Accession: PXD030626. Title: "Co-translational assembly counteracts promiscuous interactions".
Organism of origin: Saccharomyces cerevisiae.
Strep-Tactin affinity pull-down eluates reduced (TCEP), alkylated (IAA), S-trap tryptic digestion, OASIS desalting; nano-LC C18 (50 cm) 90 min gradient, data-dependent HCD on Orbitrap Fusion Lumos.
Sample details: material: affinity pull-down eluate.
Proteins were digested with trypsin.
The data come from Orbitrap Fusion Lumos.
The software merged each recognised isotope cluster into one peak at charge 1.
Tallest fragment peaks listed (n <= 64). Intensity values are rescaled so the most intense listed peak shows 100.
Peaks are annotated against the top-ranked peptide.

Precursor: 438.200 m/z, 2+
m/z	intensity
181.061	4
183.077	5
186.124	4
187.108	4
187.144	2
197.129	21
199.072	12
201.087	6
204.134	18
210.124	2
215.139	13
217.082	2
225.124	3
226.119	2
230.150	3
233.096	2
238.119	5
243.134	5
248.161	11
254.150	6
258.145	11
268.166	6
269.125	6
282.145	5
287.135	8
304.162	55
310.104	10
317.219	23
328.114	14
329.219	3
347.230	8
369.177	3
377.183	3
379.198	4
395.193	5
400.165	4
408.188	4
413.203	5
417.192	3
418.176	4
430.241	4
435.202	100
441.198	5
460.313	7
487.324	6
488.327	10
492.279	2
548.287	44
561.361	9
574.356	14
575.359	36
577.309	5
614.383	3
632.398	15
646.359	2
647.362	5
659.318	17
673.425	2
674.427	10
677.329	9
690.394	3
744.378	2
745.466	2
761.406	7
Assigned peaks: 181.061 b2-H2O, 199.072 b2, 215.139 int EL-CO, 217.082 int SE, 225.124 int EL-H2O, 243.134 int EL, 287.135 y2-NH3, 304.162 y2, 310.104 b3-H2O, 328.114 b3, 413.203 a4, 417.192 y3-H2O, 418.176 y3-NH3, 435.202 y3, 441.198 b4, 548.287 y4, 659.318 y5-H2O, 677.329 y5
Candidate sequences:
  (pyro)-QSELMER (confidence 0.99)
Formula: C35H58N10O14S
Theoretical neutral mass: 874.3855 Da
Explained intensity: 49%
Bond coverage: 4 of 6
Protein: Nucleoporin NUP82 (NUP82, P40368)
Residues whose order the peaks leave open: Q1-S2, E6-R7